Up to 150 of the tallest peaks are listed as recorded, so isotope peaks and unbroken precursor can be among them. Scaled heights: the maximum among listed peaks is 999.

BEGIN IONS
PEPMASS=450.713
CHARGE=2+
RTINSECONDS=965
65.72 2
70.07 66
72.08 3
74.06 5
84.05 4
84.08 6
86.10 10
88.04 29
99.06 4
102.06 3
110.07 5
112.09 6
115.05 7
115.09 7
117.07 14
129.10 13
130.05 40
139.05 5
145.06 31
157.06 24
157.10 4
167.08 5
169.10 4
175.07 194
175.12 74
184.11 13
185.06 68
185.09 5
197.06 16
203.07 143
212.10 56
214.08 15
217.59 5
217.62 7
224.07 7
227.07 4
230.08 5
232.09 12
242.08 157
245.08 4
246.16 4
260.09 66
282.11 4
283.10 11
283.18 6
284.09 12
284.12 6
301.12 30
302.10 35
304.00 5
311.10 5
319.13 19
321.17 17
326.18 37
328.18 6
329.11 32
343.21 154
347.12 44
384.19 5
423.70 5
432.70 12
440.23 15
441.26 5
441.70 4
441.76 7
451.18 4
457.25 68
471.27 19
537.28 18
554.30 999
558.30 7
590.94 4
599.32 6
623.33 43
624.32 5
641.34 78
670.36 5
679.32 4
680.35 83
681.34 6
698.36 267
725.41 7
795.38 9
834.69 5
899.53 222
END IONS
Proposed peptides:
- DSGSPNPAR - near certain
Elemental formula: C35H57N13O15
Calculated mass: 899.4097 Da
Cleavages seen: 7 of 8
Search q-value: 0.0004
Protein match: Myc proto-oncogene protein (MYC, P01106)
Taxon: Homo sapiens
Fragment annotation: 70.07 is immonium P, 88.04 is a(1), 112.09 is immonium R-17, 117.07 is internal SG-28, 145.06 is internal SG, 157.10 is internal SP-28, 167.08 is internal SP-18, 169.10 is internal PA, 175.07 is a(2), 175.12 is y(1), 184.11 is internal PN-28, 185.06 is b(2)-18, 185.09 is internal SP, 203.07 is b(2), 212.10 is internal PN, 232.09 is a(3), 242.08 is b(3)-18, 246.16 is y(2), 260.09 is b(3), 319.13 is a(4), 321.17 is y(6)^2, 326.18 is y(3)-17, 329.11 is b(4)-18, 343.21 is y(3), 347.12 is b(4), 384.19 is y(8)-18^2, 440.23 is y(4)-17, 457.25 is y(4), 537.28 is y(5)-17, 554.30 is y(5), 623.33 is y(6)-18, 641.34 is y(6), 680.35 is y(7)-18, 681.34 is y(7)-17, 698.36 is y(7)

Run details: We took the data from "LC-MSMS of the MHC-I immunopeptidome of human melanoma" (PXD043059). The sample under study is from Homo sapiens. Enzyme: none (no digestion step). Recorded on orbitrap.